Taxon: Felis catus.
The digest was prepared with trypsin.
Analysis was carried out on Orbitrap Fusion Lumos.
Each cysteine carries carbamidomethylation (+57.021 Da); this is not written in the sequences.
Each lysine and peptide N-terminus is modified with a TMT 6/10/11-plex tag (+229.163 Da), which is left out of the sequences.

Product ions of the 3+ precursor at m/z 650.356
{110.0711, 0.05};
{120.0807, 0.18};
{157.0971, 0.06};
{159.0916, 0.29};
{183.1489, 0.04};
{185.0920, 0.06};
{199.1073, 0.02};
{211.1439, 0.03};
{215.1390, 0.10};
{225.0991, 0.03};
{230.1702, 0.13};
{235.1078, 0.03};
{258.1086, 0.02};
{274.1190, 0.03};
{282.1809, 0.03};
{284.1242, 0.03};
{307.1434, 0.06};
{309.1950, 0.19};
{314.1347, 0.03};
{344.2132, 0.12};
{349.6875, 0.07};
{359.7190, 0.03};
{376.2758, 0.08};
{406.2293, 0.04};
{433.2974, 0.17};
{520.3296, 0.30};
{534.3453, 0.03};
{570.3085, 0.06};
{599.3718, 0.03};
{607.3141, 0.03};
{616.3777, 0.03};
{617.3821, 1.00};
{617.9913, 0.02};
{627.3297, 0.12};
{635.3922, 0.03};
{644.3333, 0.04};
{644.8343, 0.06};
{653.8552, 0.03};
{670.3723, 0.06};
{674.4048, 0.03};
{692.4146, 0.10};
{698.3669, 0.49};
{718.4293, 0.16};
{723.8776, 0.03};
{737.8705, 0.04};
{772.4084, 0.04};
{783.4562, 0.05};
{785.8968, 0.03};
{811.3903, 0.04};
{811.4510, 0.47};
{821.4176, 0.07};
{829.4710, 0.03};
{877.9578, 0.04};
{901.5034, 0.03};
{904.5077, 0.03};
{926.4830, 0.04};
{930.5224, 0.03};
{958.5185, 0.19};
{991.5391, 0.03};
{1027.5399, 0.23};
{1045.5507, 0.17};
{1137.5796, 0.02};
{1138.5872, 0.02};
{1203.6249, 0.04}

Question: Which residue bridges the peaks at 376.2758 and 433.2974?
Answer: A residue mass of 57.0215, that of glycine (G), matches the observed gap of 57.0216.

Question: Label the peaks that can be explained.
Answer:
y4	617.3821
b5	698.3669
b6	811.4510
y3	520.3296
immonium W	159.0916
b8-18	1027.5399
b7	958.5185
y4^2	309.1950
immonium F	120.0807
b8	1045.5507
y2	433.2974
y5	718.4293
whole tag	230.1702
b4	627.3297
b1	344.2132
y1	376.2758
int PS-28	157.0971
a5	670.3723
int PS	185.0920
b3	570.3085
a6	783.4562
y5^2	359.7190
y7	991.5391
a7	930.5224
y6	904.5077
y4-18	599.3718
int FS	235.1078
int PEG	284.1242
int SW	274.1190
int TP	199.1073
int EGA	258.1086

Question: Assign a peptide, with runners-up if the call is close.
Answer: {"NPEGALFSWTPSGK": 0.99}

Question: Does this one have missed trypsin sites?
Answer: There are none.

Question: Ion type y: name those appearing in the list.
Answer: y1, y2, y3, y4, y5, y6 and y7.

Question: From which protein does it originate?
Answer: IgA constant region (A0A291NGR8), residues 185 to 198 (not unique: other genes encoding it, 10).

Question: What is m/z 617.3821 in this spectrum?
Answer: For m/z 617.3821, the assignment is y4: the last 4 residues (PSGK), charge 1+.